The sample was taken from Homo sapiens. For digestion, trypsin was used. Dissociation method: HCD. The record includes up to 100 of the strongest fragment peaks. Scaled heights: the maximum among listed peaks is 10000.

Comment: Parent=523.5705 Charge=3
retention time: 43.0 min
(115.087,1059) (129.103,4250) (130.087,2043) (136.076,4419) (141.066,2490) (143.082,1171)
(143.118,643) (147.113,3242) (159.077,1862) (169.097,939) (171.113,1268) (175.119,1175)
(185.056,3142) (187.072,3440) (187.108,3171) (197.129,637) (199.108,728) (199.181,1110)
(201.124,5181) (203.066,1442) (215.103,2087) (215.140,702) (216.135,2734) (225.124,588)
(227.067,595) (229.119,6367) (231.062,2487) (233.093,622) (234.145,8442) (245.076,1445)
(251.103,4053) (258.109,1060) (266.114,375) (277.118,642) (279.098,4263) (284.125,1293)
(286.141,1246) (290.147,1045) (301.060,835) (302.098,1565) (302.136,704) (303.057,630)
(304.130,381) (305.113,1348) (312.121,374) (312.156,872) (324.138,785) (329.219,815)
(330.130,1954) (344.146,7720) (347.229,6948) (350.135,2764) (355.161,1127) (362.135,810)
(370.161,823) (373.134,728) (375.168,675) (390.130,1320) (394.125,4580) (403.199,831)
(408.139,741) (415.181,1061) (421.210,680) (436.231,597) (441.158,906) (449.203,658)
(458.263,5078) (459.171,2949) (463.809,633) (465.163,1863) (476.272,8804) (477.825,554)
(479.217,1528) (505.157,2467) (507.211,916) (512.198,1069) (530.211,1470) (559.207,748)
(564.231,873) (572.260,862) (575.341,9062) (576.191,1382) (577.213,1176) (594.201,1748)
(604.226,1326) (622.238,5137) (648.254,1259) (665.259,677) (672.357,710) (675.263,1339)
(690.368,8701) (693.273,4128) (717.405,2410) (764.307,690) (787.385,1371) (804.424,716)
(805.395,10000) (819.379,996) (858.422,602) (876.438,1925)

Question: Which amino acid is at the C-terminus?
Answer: Lysine (K).

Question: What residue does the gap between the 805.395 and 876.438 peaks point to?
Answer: Difference 71.043, in line with alanine (A) (residue mass 71.037).

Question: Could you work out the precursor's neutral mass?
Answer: Take the m/z, subtract 1.00728, multiply what remains by 3, and you get 1567.690 Da.

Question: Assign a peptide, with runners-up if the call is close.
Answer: VEDYDAADDVQ(deam)LSK 0.99

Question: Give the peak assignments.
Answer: 115.09 -> int(AA-CO); 129.10 -> y1-H2O; 130.09 -> y1-NH3; 136.08 -> imm(Y); 143.08 -> int(AA); 147.11 -> y1; 159.08 -> int(DA-CO); 187.07 -> int(DA); 187.11 -> int(DV-CO); 201.12 -> a2; 203.07 -> int(DD-CO); 215.10 -> int(DV); 216.14 -> y2-H2O; 227.07 -> int(ED-H2O); 229.12 -> b2; 231.06 -> int(DD); 234.15 -> y2; 245.08 -> int(ED); 251.10 -> int(DY-CO); 258.11 -> int(DAA); 279.10 -> int(DY); 302.10 -> int(ADD); 329.22 -> y3-H2O; 330.13 -> int(DDV); 344.15 -> b3; 347.23 -> y3; 350.14 -> int(YDA); 373.13 -> int(DAAD); 390.13 -> int(EDY-H2O); 394.13 -> int(DYD); 403.20 -> y7 2+; 408.14 -> int(EDY); 458.26 -> y4-H2O; 459.17 -> int(DDVQ(deam)); 465.16 -> int(DYDA); 476.27 -> y4; 479.22 -> a4; 507.21 -> b4; 575.34 -> y5; 604.23 -> b5-H2O; 622.24 -> b5; 672.36 -> y6-H2O; 675.26 -> b6-H2O; 690.37 -> y6; 693.27 -> b6; 764.31 -> b7; 787.39 -> y7-H2O; 805.40 -> y7; 858.42 -> y8-H2O; 876.44 -> y8

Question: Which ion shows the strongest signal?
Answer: m/z 805.395, ion y7, the last 7 residues (DDVQLSK), charge 1+.